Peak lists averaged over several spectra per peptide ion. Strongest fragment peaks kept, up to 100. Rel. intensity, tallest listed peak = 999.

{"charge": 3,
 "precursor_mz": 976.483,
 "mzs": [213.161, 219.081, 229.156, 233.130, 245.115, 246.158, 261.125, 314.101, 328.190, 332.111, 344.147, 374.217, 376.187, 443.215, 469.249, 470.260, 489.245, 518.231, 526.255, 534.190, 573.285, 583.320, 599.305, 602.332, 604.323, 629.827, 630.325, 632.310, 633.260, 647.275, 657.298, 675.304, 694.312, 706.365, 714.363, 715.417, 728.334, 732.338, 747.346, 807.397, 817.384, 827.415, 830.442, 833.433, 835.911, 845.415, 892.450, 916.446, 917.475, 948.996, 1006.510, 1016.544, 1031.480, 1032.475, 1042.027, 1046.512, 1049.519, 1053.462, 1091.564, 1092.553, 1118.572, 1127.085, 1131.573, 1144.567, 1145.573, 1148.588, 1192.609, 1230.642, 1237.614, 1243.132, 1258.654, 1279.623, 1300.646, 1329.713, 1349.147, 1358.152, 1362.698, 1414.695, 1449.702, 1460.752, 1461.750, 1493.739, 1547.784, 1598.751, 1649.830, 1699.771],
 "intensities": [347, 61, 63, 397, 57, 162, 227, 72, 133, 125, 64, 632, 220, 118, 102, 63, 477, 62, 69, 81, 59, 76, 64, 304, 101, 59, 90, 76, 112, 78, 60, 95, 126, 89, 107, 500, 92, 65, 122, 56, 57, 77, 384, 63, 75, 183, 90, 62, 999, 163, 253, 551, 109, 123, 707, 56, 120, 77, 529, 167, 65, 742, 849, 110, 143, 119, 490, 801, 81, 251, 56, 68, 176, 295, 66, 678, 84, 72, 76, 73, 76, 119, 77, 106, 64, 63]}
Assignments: 246.16 is y2 | 374.22 is y3 | 489.25 is y4 | 602.33 is y5 | 715.42 is y6 | 830.44 is y7 | 917.48 is y8 | 1016.54 is y9 | 1131.57 is y10 | 1230.64 is y11 | 1329.71 is y12 | 1460.75 is y13 | 1547.78 is y14 | 1006.51 is y18 2+ | 1042.03 is y19 2+ | 1091.56 is y20 2+ | 1127.09 is y21 2+ | 1192.61 is y22 2+ | 1243.13 is y23 2+ | 1300.65 is y24 2+ | 1358.15 is y25 2+ | 1414.70 is y26 2+ | 213.16 is b2 | 328.19 is b3 | 443.22 is b4 | 675.30 is b6 | 845.42 is b8 | 916.45 is b9 | 1053.46 is b10 | 1279.62 is b12 | 1598.75 is b15 | 1118.57 is y21-NH3 2+ | 1349.15 is y25-H2O 2+ | 526.26 is b5-H2O | 657.30 is b6-H2O | 728.33 is b7-H2O | 1449.70 is b14-H2O | 219.08 is int(SM) | 314.10 is int(DDT-H2O) | 332.11 is int(DDT) | 344.15 is int(LDD) | 470.26 is int(LLDQ) | 1461.75 is y13 13C
Rank 1: VLDDTMAVADILTSMVVDVSDLLDQAR, carrying a sodium ion in place of a proton (+21.982 Da) at an undetermined site, probability 99%
Organism: Escherichia coli

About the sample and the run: The sample analysed here came from Escherichia coli. Which fragmentation method? HCD.